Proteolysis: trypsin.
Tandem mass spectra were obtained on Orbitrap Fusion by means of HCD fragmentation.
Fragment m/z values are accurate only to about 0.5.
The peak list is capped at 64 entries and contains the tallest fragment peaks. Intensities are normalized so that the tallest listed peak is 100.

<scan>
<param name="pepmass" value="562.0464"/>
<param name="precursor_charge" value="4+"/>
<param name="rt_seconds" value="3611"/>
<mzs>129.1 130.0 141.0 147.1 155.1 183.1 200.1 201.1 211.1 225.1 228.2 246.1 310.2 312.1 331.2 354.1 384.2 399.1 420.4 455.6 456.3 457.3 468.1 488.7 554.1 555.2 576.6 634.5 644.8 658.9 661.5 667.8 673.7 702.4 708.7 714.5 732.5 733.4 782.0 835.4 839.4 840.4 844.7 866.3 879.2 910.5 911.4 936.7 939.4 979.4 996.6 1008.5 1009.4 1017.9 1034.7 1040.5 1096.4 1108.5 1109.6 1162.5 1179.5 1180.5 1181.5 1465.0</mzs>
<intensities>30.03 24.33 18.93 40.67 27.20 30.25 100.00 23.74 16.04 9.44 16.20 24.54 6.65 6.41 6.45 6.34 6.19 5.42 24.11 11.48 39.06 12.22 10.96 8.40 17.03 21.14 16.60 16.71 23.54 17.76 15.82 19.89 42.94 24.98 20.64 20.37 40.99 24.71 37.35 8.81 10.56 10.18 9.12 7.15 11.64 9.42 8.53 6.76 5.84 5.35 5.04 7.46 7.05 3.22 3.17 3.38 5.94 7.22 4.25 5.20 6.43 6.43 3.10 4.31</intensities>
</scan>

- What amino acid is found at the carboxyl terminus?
  K, lysine.

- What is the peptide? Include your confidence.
  NISNEHSPVDLEAHFVPLVK
Confidence in the match: 99%

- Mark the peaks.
  147.1 (y1), 246.1 (y2), 456.3 (y4), 555.2 (y5), 702.4 (y6), 839.4 (y7), 420.4 (y7^2), 910.5 (y8), 455.6 (y8^2), 576.6 (y10^2), 634.5 (y11^2), 732.5 (y13^2), 488.7 (y13^3), 844.7 (y15^2), 673.7 (y18^3), 129.1 (y1-H2O), 835.4 (y15-H2O^2), 211.1 (b2-NH3), 200.1 (a2), 228.2 (b2 or y2-H2O), 457.3 (y4+i)

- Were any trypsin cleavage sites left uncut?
  Missed cleavages: none.

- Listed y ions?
  y1, y2, y4, y5, y6, y7, y8, y10, y11, y13, y15 and y18.

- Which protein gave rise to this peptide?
  Uncharacterized protein (XELAEV_18035488mg, A0A974CG04), residues 186 to 205; number of other genes with the same peptide: 1.